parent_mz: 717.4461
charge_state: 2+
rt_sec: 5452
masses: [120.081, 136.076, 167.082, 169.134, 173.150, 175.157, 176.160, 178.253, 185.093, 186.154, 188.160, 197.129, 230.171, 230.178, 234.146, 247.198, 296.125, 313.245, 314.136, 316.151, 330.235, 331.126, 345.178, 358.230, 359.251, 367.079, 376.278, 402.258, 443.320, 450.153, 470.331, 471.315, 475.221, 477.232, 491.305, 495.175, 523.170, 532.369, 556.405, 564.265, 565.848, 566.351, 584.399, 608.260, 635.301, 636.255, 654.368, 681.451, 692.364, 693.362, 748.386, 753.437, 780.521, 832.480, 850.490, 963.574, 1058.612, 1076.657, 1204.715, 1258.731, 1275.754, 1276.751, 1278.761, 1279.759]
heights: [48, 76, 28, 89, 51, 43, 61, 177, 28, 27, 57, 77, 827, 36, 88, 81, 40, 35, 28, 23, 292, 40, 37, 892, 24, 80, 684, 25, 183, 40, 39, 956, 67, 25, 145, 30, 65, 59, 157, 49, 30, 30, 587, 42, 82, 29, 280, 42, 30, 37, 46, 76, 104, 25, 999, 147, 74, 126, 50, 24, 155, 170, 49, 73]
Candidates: {"(+229.16)-QLLPVYDK(+229.16)": "firm, 99%"}
Modified residues: a TMT 6/10/11-plex tag on the N-terminus and a TMT 6/10/11-plex tag on K8
Calculated monoisotopic mass: 1432.8695 Da
Intensity explained: 76%
Bonds covered: 7 of 7
From protein: Glucose-1-phosphate thymidylyltransferase (Dhaf_4472, B8FWH6)
Position in protein: 24-31
Organism: Desulfitobacterium hafniense
Precursor neutral mass: 1432.878 Da
Order not fixed by the main ion series: none
Peaks accounted for: 376.278 y1 | 491.305 y2 | 654.368 y3 | 753.437 y4 | 850.490 y5 | 963.574 y6 | 1076.657 y7 | 358.230 b1 | 471.315 b2 | 584.399 b3 | 681.451 b4 | 780.521 b5 | 1058.612 b7 | 359.251 y1-NH3 | 832.480 y5-H2O | 330.235 a1 | 443.320 a2 | 556.405 a3 | 169.134 int PV-CO | 197.129 int PV | 475.221 int PVYD | 136.076 Y immonium | 230.171 intact tag

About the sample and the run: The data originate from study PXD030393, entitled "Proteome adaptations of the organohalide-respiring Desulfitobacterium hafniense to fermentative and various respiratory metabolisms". Sample source (organism): Desulfitobacterium hafniense DCB-2. Sample conditions: strain: DCB-2; material: cells; extract: OFF-Gel peptide fraction; fraction: 06. Protease for the digest: trypsin. These are HCD spectra acquired on Orbitrap Fusion Lumos.